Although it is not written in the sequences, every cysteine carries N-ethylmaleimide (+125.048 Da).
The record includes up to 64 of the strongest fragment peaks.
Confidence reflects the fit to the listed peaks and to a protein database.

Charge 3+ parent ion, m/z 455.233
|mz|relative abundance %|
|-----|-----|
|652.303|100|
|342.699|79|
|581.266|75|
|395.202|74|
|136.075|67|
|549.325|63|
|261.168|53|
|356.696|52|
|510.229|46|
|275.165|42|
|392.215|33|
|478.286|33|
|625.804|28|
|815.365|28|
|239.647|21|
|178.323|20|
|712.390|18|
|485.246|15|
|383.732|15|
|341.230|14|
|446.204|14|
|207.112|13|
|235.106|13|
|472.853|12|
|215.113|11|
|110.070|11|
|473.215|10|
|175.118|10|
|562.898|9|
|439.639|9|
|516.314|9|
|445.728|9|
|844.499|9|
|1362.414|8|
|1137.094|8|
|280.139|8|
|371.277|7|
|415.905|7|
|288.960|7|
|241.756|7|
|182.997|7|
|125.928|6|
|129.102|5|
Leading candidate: LARHAYAADYGR
Confidence: very high, 99%
Alternative assignments: nothing close
Matched intensity: 71% | Bonds covered: 9 of 11 | Measured neutral mass: 1362.677 Da | Order taken from the database: A2-R3, Y10-G11
Fragment matches:
110.070	imm H
136.075	imm Y
175.118	y1
207.112	internal AY-28
215.113	y2-17
235.106	internal AY
239.647	b4^2
275.165	b5^2
341.230	b3
356.696	b6^2
392.215	b7^2
395.202	y3
478.286	b4
485.246	b9^2
510.229	y4
549.325	b5
581.266	y5
625.804	y11^2
652.303	y6
712.390	b6
815.365	y7

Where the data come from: Species in the dataset: Yarrowia lipolytica and Rhodotorula toruloides. The study tests whether lipid accumulation in nitrogen- or phosphorus-limited oleaginous yeasts comes from higher lipid biosynthetic flux or from less dilution by growth, using 13C-glucose tracing and quantitative proteomics in Rhodotorula toruloides and Yarrowia lipolytica. These runs are label-free, absolute-quantification proteomics of R. toruloides lysate spiked with the UPS2 standard and fractionated by reverse-phase HPLC. Sample details: strain: IFO0880; material: cells; method: label-free data-dependent acquisition, Orbitrap Fusion Lumos. Cleaved with trypsin. Precursor fragmentation: HCD.